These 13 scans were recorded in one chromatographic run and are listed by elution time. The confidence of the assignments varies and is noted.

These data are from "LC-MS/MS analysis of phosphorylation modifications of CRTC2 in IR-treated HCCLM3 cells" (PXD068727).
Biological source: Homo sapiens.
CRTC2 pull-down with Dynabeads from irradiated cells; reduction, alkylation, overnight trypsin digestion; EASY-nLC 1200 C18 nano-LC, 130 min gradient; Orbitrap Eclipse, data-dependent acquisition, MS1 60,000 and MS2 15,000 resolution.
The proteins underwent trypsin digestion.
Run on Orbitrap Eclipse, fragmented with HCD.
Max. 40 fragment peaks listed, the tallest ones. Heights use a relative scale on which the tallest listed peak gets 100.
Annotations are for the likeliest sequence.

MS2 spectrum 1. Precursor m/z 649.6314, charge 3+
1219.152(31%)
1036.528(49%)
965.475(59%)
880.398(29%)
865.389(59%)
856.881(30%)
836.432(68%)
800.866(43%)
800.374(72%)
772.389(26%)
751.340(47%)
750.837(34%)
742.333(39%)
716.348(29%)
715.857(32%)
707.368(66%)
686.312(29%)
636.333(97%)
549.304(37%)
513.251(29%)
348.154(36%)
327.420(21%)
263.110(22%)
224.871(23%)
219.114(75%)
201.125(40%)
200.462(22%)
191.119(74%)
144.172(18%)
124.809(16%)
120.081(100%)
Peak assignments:
836.432 → y7+
965.475 → y8+
1036.528 → y9+
686.312 → y11++
750.837 → y12++
800.374 → y13++
219.114 → b2+
348.154 → b3+
742.333 → y12-NH3++
191.119 → a2+
201.125 → internal LS
120.081 → Imm-F
751.340 → y12++ M+1
Best match: FAEVEC[+119.0041]LAESHQHLSK - low, 40%
Neutral mass: 1945.872 Da

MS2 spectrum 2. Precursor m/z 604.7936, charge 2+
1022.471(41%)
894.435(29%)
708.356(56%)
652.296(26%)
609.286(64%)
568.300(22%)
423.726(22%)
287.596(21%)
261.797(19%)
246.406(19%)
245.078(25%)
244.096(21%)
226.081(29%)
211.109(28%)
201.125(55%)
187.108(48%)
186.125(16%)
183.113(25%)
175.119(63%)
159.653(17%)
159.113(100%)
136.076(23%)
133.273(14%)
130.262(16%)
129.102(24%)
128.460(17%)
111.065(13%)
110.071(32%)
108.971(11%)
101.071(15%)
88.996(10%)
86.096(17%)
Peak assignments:
175.119 → y1+
609.286 → y4+
708.356 → y5+
1022.471 → y8+
187.108 → b2+
159.113 → a2+
86.096 → Imm-L/I
Best match: SVENAVC[+119.0041]VLR - low, 40%
Neutral mass: 1207.573 Da

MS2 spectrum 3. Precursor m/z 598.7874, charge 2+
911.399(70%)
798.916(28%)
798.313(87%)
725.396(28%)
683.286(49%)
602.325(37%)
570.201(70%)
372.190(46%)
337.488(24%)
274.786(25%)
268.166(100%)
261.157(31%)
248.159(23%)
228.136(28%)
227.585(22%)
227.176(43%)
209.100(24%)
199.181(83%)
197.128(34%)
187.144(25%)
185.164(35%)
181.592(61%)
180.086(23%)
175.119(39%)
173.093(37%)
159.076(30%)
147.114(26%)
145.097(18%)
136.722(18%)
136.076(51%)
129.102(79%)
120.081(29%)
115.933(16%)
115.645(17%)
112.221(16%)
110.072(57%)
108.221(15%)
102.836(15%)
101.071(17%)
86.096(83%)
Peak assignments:
147.114 → y1+
261.157 → y2+
570.201 → y4+
683.286 → y5+
798.313 → y6+
911.399 → y7+
173.093 → b2+
129.102 → y1-H2O+
268.166 → b3-H2O+
145.097 → a2+
86.096 → Imm-L/I
Best match: ATILDLSC[+119.0041]NK - fairly high, 90%
Source protein: Leucine-rich repeat-containing protein 59 (LRRC59, Q96AG4)
Neutral mass: 1195.560 Da

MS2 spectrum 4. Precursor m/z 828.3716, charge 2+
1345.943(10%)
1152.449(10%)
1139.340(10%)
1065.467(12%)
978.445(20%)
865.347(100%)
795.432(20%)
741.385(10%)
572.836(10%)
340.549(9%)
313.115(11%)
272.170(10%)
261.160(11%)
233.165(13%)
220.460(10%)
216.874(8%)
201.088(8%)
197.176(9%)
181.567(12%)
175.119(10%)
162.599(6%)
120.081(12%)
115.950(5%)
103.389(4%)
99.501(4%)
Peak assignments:
175.119 → y1+
865.347 → y6+
1065.467 → y8+
261.160 → b2+
233.165 → a2+
120.081 → Imm-F
Best match: FLNDTSLPHSC[+119.0041]FR - very low, 35%
Neutral mass: 1654.729 Da

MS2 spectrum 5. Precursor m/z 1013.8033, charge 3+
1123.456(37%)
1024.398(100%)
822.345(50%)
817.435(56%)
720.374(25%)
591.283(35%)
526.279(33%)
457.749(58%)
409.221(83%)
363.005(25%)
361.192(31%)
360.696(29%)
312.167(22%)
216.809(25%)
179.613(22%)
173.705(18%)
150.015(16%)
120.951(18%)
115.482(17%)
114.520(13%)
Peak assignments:
591.283 → y5+
822.345 → y7+
1024.398 → y9+
1123.456 → y10+
526.279 → b6+
312.167 → b7++
720.374 → b8+
360.696 → b8++
817.435 → b9+
409.221 → b9++
457.749 → b10++
Best match: SGAGPRPPPPPPSLTDSSSEVSDC[+57.0215]ASEEAR selected as M+2 - fairly high, 90%
Source protein: Microtubule cross-linking factor 2 (MTCL2, O94964)
Neutral mass: 3038.388 Da (M+2 peak)

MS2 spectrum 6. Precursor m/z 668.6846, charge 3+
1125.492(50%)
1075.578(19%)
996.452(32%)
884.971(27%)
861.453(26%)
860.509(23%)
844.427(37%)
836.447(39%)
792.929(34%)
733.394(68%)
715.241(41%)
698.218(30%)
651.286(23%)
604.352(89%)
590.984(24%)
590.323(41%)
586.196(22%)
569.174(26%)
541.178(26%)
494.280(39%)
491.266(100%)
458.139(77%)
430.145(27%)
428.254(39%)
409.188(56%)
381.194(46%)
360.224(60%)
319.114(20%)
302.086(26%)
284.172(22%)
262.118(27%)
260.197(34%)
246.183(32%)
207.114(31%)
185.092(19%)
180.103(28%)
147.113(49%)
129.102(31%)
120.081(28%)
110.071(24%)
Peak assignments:
147.113 → y1+
284.172 → y2+
792.929 → y14++
836.447 → y15++
884.971 → y16++
129.102 → y1-H2O+
207.114 → a2+
110.071 → Imm-H
120.081 → Imm-F
Best match: FSPSSSEADIHLLVHVHK selected as M+1 - fairly high, 90%
Source protein: Bridge-like lipid transfer protein family member 3B (BLTP3B, A0JNW5)
Neutral mass: 2003.032 Da (M+1 peak)

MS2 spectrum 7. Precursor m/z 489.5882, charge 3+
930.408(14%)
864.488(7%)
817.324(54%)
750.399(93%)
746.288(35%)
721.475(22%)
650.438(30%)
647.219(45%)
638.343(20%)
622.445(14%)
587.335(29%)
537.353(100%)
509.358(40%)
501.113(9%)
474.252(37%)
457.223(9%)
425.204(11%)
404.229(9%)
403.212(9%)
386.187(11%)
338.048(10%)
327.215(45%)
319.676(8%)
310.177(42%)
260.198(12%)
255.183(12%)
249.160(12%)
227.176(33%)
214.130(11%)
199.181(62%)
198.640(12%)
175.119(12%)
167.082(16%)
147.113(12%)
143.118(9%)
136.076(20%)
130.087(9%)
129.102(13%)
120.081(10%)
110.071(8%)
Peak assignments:
147.113 → y1+
310.177 → y2+
425.204 → y3+
647.219 → y4+
746.288 → y5+
817.324 → y6+
930.408 → y7+
214.130 → b2+
327.215 → b3+
537.353 → b5+
650.438 → b6+
721.475 → b7+
129.102 → y1-H2O+
130.087 → y1-NH3+
509.358 → a5+
622.445 → a6+
199.181 → internal LL-CO
227.176 → internal LL
338.048 → internal C[+119.0041]D
501.113 → internal C[+119.0041]DY
136.076 → Imm-Y
Best match: GRLPLLAVC[+119.0041]DYK - fairly high, 90%
Source protein: Plectin (PLEC, Q15149)
Neutral mass: 1465.743 Da

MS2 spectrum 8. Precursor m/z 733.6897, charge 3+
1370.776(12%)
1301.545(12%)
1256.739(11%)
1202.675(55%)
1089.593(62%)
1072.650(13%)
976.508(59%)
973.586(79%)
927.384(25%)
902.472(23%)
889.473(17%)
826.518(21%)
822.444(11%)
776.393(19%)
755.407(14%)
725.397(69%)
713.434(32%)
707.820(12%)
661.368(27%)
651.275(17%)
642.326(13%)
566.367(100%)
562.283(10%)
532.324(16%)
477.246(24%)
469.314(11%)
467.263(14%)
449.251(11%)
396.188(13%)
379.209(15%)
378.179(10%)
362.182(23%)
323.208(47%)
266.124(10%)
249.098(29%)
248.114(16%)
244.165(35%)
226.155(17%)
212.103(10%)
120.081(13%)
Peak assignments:
562.283 → y5+
1301.545 → y12+
651.275 → y12++
707.820 → y13++
976.508 → y18++
Best match: C[+57.0215]SPTLLLLN[+0.9840]GQAAC[+57.0215]HMAQGR - low, 50%
Neutral mass: 2198.047 Da

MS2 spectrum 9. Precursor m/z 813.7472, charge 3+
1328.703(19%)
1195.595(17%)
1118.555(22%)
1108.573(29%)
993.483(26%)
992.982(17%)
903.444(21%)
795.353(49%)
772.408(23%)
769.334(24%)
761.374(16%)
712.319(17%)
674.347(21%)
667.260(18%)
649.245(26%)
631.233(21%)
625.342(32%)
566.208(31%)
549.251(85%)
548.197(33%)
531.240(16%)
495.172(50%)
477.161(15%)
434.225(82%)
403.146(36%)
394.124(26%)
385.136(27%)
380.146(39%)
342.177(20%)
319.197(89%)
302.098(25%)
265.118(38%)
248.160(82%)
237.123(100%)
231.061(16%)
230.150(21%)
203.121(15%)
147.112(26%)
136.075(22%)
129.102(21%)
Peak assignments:
674.347 → y6+
761.374 → y7+
1108.573 → y10+
1195.595 → y11+
992.982 → y19++
342.177 → b3+
993.483 → y19++ M+1
Best match: VNQIGSGLAEFQSPLHSPLDSSR - fairly high, 90%
Source protein: CREB-regulated transcription coactivator 2 (CRTC2, Q53ET0)
Neutral mass: 2438.220 Da

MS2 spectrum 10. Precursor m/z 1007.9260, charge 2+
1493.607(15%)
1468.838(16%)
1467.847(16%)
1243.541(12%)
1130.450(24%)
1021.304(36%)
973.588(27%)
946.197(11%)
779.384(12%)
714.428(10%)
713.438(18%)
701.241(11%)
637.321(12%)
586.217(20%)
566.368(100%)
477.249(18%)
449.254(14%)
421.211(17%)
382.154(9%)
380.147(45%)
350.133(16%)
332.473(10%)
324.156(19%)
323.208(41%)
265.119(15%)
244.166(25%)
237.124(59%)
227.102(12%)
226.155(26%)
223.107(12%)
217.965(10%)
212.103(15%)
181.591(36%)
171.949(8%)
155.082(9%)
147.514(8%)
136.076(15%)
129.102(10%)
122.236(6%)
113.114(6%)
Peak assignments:
637.321 → y5+
779.384 → y7+
1130.450 → y9+
1243.541 → y10+
265.119 → b2+
380.147 → b3+
129.102 → y1-H2O+
237.124 → a2+
350.133 → internal YDA
136.076 → Imm-Y
Best match: TYDAASYIC[+119.0041]EAAFDEVK - low, 40%
Neutral mass: 2013.837 Da

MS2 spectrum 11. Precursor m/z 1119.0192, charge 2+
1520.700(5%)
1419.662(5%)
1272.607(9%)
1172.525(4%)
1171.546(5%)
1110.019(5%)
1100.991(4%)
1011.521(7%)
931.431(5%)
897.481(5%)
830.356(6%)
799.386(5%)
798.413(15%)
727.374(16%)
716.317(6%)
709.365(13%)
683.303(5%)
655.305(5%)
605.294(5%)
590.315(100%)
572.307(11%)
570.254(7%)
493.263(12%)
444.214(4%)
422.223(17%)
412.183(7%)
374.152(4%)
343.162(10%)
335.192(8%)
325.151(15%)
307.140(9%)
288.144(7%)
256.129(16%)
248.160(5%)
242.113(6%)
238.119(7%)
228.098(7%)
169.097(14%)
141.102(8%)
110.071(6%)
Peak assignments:
248.160 → y2+
709.365 → y6+
169.097 → b2+
683.303 → b7+
830.356 → b8+
141.102 → a2+
655.305 → a7+
110.071 → Imm-H
Best match: APQEADAFMGVESGHM[+15.9949]KEGTK selected as M+1 - very low, 30% or APQEADAFM[+15.9949]GVESGHMKEGTK selected as M+1 - very low, 15%
Neutral mass: 2236.024 Da (M+1 peak)

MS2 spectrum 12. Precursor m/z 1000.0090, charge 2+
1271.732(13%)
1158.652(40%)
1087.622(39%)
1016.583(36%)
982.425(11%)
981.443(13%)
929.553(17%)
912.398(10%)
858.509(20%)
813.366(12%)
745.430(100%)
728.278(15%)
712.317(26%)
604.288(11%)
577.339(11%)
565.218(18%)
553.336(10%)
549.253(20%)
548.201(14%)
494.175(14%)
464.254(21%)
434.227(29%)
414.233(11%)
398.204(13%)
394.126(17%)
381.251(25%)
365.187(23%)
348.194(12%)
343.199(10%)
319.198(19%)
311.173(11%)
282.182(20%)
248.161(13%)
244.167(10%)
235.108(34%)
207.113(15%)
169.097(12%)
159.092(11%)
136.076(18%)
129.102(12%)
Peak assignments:
365.187 → y3+
464.254 → y4+
577.339 → y5+
745.430 → y7+
858.509 → y8+
929.553 → y9+
1016.583 → y10+
1087.622 → y11+
1158.652 → y12+
1271.732 → y13+
235.108 → b2+
348.194 → b3+
728.278 → b6+
912.398 → b8+
129.102 → y1-H2O+
207.113 → a2+
169.097 → internal PA
282.182 → internal ALP
343.199 → internal SALA
381.251 → internal PALV
494.175 → internal AIC[+119.0041]S
136.076 → Imm-Y
Best match: YAIC[+119.0041]SALAASALPALVMSK - fairly high, 85%
Source protein: Large ribosomal subunit protein uL4 (RPL4, P36578)
Neutral mass: 1998.003 Da

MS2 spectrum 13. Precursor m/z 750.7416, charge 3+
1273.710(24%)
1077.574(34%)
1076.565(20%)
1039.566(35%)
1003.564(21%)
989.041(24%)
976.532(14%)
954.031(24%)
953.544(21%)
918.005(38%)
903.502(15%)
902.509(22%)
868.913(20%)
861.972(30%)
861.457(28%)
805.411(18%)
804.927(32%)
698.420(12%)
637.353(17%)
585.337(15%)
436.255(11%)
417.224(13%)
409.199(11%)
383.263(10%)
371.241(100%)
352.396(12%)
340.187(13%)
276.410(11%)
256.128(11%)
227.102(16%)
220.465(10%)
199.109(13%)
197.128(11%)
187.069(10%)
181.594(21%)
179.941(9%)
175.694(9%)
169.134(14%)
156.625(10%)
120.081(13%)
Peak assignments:
371.241 → y3+
585.337 → y5+
698.420 → y6+
902.509 → y8+
1003.564 → y9+
1273.710 → y12+
637.353 → y12++
804.927 → y15++
861.457 → y16++
918.005 → y17++
989.041 → y19++
1039.566 → y20++
256.128 → b3-H2O+
169.134 → internal PV-CO
197.128 → internal PV
120.081 → Imm-F
Best match: ATTAALLLEAQAATGFLVDPVR with a sodium ion in place of a proton (+21.982 Da); the site is not settled - fairly high, 90%
Source protein: Plectin (PLEC, Q15149)
Neutral mass: 2249.203 Da